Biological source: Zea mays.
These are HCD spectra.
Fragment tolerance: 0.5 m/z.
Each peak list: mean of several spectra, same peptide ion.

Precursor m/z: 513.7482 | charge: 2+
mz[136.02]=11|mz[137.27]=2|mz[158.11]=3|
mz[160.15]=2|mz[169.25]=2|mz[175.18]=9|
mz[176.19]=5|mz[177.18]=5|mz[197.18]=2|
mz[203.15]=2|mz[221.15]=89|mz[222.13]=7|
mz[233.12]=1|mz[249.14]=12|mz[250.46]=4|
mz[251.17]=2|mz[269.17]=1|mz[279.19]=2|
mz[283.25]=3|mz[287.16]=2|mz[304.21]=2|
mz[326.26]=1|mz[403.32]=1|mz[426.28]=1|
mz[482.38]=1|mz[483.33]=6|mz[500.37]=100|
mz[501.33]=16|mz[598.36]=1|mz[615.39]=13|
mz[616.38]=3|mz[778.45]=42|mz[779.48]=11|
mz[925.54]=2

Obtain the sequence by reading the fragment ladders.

Precursor: m/z 513.7482; charge: 2+; neutral mass: 1025.482 Da.

The y series is read from the C-terminus and starts from water plus a proton (19.018):
y1 175.18: +156.16 = R
y2 304.21: +129.03 = E
y3 403.32: +99.11 = V
y4 500.37: +97.05 = P
y5 615.39: +115.02 = D
y6 778.45: +163.06 = Y
y7 925.54: +147.09 = F
Taking the last y ion from MH+ leaves 100.95 = T

This spectrum was matched to TFYDPVER, which has a computed mass of 1025.482 Da.

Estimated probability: 0.99
Fragment assignments:
y1 175.18
y2 304.21
y3 403.32
y4 500.37
y5 615.39
y6 778.45
y7 925.54
b2 249.14
y1-17 158.11
y4-18 482.38
y4-17 483.33
a2 221.15
immonium Y 136.02
y4 isotope 501.33
y5 isotope 616.38
y6 isotope 779.48